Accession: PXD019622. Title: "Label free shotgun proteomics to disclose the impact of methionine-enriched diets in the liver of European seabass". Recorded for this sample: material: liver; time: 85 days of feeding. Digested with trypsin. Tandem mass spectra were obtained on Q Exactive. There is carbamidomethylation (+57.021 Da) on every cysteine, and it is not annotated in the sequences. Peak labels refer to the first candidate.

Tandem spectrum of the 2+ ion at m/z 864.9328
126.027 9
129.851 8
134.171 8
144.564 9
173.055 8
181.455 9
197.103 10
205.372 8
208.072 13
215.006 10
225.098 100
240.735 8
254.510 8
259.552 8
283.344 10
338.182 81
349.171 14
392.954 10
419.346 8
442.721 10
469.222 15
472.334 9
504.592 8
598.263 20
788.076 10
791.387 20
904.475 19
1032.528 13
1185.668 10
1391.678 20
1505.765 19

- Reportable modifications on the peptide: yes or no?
  No.

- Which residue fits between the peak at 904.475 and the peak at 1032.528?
  Delta = 128.053; match: glutamine (Q) (residue mass 128.059).

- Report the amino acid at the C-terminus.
  That is lysine (K).

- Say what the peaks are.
  197.103 -> a2 | 225.098 -> b2 | 338.182 -> b3 | 349.171 -> y3 | 469.222 -> b4 | 598.263 -> b5 | 791.387 -> y8 | 904.475 -> y9 | 1032.528 -> y10 | 1391.678 -> y13

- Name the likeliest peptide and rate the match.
  SHLMEVQLNGGTISDK
Match probability: 99%
Runners-up: none found

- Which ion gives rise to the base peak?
  The ion b2 gives the peak at m/z 225.098; it corresponds to the first 2 residues (SH), charge 1+.

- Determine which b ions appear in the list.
  b2, b3, b4 and b5.

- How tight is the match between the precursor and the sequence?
  Error in ppm: -0.1 (calculated m/z 864.9329).

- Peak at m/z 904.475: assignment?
  m/z 904.475, ion y9, the last 9 residues (LNGGTISDK), charge 1+.